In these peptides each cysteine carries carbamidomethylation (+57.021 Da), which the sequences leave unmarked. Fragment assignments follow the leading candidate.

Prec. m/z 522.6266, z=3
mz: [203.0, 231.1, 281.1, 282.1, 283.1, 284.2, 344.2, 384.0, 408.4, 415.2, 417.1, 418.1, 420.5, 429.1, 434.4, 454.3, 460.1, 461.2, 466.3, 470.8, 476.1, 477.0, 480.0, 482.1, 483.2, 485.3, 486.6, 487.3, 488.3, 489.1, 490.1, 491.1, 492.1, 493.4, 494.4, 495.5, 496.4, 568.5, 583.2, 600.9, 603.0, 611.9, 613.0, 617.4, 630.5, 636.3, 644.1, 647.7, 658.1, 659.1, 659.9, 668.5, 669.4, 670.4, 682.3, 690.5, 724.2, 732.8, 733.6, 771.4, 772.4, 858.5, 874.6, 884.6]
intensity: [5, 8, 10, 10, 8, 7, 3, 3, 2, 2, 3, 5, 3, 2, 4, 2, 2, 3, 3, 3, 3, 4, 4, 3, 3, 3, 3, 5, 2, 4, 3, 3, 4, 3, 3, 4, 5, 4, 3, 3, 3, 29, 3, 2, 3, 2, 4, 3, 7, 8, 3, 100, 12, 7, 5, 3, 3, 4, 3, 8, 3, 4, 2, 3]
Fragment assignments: 231.1 [b2] | 344.2 [b3] | 454.3 [y4] | 611.9 [y11++] | 668.5 [y12++] | 682.3 [b6] | 771.4 [y7] | 772.4 [y7 isotope] | 884.6 [y8]
Suggested sequence: TEISDK[+8.0142]ITSELVSK[+8.0142]
Confidence: confident
Modifications: a heavy SILAC label on K6 and a heavy SILAC label on K14
Theoretical neutral mass: 1564.8531 Da
Precursor error: +3.1 ppm
Taxon: Homo sapiens
Order not fixed by the main ion series: T1-E2, S4-K6, T8-E10, L11-K14

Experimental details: Source species: Homo sapiens. The sample: strain: RPE-1; material: cell lysate; extract: GFP nanotrap immunoprecipitation; silac channels: GFP (light), GFP-SNX3 (medium), GFP-SNX12 (heavy). Cleaved with trypsin. Tandem mass spectra were obtained on LTQ Orbitrap Velos by means of CID fragmentation. MS2 resolution: low (0.5 m/z tolerance).